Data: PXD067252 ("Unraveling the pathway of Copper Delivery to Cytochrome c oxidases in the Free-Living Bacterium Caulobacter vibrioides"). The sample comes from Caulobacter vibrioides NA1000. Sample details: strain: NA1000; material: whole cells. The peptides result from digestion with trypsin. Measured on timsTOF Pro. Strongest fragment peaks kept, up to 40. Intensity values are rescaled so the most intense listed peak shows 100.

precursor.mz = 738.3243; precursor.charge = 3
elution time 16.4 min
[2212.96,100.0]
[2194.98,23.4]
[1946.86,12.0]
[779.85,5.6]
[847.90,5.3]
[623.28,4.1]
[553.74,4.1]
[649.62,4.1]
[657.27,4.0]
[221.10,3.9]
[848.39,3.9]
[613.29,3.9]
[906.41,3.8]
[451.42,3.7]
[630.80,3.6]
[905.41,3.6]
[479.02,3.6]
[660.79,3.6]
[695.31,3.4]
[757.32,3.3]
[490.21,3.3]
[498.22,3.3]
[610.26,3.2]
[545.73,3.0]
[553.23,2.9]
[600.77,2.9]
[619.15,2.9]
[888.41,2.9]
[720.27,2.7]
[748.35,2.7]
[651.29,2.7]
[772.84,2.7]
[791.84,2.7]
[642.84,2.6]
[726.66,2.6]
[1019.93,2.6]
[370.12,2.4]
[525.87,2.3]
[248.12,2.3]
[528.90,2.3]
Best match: EHHDHGAPSHITHSGDAHDR (0.90)
PTMs: none
Calculated monoisotopic mass: 2211.9543 Da
Mass error: -1.5 ppm
Explained intensity: 59%
Backbone bonds with an ion: 9 of 19
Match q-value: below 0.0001
Taxon: Caulobacter vibrioides
Precursor neutral mass: 2211.951 Da
Annotation: y9(2+) (498.22) | b10(2+) (553.23) | b11-H2O(2+) (600.77) | y11(2+) (623.28) | y18(3+) (649.62) | b12-H2O(2+) (651.29) | y19(3+) (695.31) | y7 (757.32) | b15-H2O(2+) (791.84) | y16(2+) (847.90) | y17(2+) (905.41) | b19(2+) (1019.93) | y18 (1946.86) | precursor (2212.96)